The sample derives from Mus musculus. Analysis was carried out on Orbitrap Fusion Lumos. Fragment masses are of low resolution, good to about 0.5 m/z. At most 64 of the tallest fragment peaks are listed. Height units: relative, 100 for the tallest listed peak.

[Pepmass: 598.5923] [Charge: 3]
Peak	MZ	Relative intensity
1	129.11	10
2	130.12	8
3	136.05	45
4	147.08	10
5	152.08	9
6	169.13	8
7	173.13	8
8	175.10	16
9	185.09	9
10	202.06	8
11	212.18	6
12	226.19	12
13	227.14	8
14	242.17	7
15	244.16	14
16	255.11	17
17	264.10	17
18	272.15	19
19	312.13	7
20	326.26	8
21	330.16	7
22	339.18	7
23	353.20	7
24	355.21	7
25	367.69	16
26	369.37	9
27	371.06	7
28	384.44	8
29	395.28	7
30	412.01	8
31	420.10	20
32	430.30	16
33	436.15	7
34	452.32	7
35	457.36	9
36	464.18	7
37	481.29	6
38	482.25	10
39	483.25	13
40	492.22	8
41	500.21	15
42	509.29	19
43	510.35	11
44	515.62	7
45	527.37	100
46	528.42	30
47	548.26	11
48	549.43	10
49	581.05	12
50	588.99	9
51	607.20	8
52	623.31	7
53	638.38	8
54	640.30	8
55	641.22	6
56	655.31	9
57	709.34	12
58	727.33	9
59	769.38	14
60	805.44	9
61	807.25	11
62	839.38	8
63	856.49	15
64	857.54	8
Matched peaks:
  175.10 y1
  272.15 y2
  430.30 y4
  527.37 y5
  655.31 y6
  769.38 y7
  856.49 y8
  607.20 b5
  355.21 y3-H2O
  638.38 y6-NH3
  839.38 y8-NH3
  395.28 b4-H3PO4
  640.30 b6-H3PO4
  727.33 b7-H3PO4
  807.25 b7-H2O
  464.18 b9-H3PO4++
  264.10 b2-H2O or y5++
  509.29 y5-H2O or b5-H3PO4
  528.42 y5 isotope
  857.54 y8 isotope
Suggested sequence: NS[Phospho]PNNMSLSNQPGTPR 70%; NSPNNMS[Phospho]LSNQPGTPR 30%
Too few site-determining ions to place the modification firmly.
Protein match: Single-stranded DNA-binding protein 2 (Ssbp2, Q9CYZ8)
Protein positions: 320-335
Precursor neutral mass: 1792.755 Da